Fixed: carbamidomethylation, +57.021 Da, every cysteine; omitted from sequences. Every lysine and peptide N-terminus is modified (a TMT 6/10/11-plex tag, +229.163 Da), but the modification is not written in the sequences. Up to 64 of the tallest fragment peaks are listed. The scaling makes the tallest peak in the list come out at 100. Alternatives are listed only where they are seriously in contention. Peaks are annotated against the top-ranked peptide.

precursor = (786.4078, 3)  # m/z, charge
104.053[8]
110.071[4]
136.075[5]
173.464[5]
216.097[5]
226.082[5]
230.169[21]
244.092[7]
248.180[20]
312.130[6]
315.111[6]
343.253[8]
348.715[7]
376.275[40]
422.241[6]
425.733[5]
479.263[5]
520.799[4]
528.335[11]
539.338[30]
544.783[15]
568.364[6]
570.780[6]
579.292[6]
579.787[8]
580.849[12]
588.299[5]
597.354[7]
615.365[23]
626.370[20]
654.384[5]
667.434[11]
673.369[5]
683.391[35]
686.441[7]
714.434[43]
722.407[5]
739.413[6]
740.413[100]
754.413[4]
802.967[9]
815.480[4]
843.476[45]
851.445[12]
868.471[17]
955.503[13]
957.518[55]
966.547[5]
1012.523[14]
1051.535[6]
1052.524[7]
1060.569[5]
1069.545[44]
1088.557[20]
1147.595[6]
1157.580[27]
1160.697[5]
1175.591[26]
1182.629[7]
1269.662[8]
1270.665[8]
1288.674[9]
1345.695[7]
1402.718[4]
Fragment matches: Imm-M (104.053); Imm-Y (136.075); internal-QS (216.097); internal-EN-H2O (226.082); whole tag (230.169); internal-EN (244.092); b1 (343.253); y1 (376.275); y6-H2O++ (425.733); b3 (528.335); y2 (539.338); b4-H2O (597.354); b4 (615.365); y3 (626.370); y4 (683.391); a5 (686.441); b5 (714.434); y5-H2O (722.407); y5 (740.413); a6 (815.480); b6 (843.476); y6-NH3 (851.445); y6 (868.471); y7 (955.503); b7 (957.518); y8 (1012.523); y9-H2O (1051.535); y9-NH3 (1052.524); a8 (1060.569); y9 (1069.545); b8 (1088.557); a9 (1147.595); b9-H2O (1157.580); b9 (1175.591); y10 (1182.629); y11 (1269.662); b10-H2O (1270.665); b10 (1288.674); b11 (1345.695); b12 (1402.718)
Best match: LGQSVENMSLGGSQGGSYK [0.99]
Modified residues: only the fixed ones; Chemical formula: C94[13C]8H167N25[15N]2O34S; Mass error: -3.5 ppm; Protein: Protein kinase C-like (CTHT_0037100, G0S7P8); Protein's organism: Chaetomium thermophilum

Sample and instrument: Material from Thermochaetoides thermophila was analysed. Experimental condition: strain: CGMCC 3.17990; material: mycelium; medium: CCM medium; time: 3 days growth; temperature: 30, 50 and 55 °C mixed in one TMT set; fraction: 11. Peptides were produced with trypsin as the protease. Fragment spectra were generated by HCD and measured on Q Exactive Plus.